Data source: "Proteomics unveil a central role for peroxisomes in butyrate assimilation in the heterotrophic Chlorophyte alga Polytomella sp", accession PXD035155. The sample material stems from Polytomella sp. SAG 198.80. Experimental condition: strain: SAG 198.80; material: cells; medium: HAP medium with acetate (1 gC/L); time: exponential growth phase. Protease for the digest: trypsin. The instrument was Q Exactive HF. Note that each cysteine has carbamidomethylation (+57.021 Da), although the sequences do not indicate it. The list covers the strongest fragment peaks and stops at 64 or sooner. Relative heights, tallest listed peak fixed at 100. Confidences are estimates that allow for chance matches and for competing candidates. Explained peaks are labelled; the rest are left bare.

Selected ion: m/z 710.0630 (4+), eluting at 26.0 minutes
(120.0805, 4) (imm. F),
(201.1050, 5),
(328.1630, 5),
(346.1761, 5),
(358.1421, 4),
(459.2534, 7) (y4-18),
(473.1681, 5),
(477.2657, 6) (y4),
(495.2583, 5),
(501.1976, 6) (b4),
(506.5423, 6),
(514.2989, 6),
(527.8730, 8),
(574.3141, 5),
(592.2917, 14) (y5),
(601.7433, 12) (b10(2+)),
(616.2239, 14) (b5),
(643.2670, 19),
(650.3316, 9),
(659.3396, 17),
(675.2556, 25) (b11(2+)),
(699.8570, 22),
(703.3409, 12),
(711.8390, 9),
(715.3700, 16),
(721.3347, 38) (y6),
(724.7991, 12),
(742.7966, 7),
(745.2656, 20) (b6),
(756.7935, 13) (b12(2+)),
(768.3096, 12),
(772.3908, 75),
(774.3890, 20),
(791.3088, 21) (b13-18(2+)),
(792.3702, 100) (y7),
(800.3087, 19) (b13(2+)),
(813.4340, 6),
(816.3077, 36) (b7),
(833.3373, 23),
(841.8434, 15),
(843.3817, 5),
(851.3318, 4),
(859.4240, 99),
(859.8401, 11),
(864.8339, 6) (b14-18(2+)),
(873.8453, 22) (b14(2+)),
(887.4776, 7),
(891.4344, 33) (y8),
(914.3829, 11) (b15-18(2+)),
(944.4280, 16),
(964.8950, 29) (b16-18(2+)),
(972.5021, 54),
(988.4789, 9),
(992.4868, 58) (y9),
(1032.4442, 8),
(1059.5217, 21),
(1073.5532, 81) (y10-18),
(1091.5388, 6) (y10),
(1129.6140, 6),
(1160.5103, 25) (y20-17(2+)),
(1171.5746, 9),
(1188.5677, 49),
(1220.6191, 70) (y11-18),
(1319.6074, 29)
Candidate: RNDDDEAKEEM[+15.9949]YSFVTVAEDQTTK [high]
PTMs: oxidation on M11; Formula: C117H181N31O49S; Calculated monoisotopic mass: 2836.2345 Da; Mass error: -4.1 ppm; Matched intensity: 51%; Bonds covered: 15 of 23; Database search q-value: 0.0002; Neutral mass: 2836.223 Da; Residues the ladder does not order: R1-D4, K8-E10, Q21-K24